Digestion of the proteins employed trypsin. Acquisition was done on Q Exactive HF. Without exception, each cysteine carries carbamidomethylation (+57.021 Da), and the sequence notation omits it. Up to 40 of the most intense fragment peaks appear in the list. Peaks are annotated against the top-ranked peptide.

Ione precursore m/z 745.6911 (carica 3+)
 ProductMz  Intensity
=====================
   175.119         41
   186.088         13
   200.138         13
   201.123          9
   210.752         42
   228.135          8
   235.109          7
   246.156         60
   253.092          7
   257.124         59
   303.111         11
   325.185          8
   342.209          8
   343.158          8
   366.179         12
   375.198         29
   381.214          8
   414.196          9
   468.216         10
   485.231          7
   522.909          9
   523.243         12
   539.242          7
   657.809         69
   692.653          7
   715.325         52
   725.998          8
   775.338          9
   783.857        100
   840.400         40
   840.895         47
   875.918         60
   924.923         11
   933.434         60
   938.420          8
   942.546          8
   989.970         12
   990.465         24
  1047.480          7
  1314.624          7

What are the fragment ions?
175.12,y1
246.16,y2
375.20,y3
1314.62,y11
657.81,y11++
715.33,y12++
783.86,y13++
840.40,y14++
875.92,y15++
933.43,y16++
989.97,y17++
257.12,b3
485.23,b5
775.34,y13-NH3++
924.92,y16-NH3++
539.24,b6-NH3
186.09,int. AN
200.14,int. NL-CO
201.12,int. TV
228.14,int. NL
253.09,int. HD
343.16,int. NLD
366.18,int. IHD
414.20,int. ANLD
840.90,y14++ M+1
990.47,y17++ M+1

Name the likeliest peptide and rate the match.
AANLDAIHDTVHEMARDEAR (prob. 98%)

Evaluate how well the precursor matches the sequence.
Expected m/z 745.6906; deviation +0.7 ppm.

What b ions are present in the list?
b3 and b5.

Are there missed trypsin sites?
Number missed: 1, directly after R16.